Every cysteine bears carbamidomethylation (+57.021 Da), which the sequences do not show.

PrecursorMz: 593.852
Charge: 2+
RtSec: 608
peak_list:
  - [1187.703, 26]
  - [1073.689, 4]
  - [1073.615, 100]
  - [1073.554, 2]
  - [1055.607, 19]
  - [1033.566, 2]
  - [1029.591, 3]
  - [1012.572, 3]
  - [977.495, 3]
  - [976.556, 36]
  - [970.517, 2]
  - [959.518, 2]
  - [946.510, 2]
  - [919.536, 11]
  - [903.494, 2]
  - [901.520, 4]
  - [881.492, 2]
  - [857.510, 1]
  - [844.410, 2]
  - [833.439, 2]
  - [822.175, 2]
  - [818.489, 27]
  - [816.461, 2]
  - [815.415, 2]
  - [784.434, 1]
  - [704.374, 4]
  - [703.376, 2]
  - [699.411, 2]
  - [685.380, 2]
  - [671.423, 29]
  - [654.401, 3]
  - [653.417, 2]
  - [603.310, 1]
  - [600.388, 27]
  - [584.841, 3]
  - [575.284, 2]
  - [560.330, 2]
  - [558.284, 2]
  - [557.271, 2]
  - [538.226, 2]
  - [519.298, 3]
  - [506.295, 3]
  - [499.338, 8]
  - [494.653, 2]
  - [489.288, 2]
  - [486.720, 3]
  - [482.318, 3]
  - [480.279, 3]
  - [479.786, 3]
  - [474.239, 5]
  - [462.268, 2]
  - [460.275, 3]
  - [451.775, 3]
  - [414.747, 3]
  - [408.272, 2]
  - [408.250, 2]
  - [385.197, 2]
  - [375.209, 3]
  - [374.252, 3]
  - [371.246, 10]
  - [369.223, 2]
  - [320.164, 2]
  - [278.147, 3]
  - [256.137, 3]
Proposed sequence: IPGTFATKPVR
Confidence: very high
Monoisotopic mass: 1185.6870 Da
Matched intensity: 71%
Bond coverage: 9 of 10
Measured neutral mass: 1185.689 Da
Order taken from the database: P9-V10
Identified fragments: [(1073.62, "y10"), (976.56, "y9"), (671.42, "y6"), (818.49, "y7"), (600.39, "y5"), (1055.61, "y10-H2O"), (919.54, "y8"), (371.25, "y3"), (499.34, "y4"), (474.24, "internal PGTFA"), (901.52, "y8-H2O"), (460.28, "y8++"), (654.40, "y6-NH3"), (479.79, "y9-H2O++"), (1012.57, "b10"), (584.84, "precursor-H2O++"), (320.16, "internal TFA"), (575.28, "internal PGTFAT"), (816.46, "b8"), (959.52, "y9-NH3"), (653.42, "y6-H2O")]

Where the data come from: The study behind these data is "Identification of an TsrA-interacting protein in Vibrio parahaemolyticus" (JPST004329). The sample: organism: Vibrio parahaemolyticus; strain: RIMD2210633. Protein cleavage by trypsin.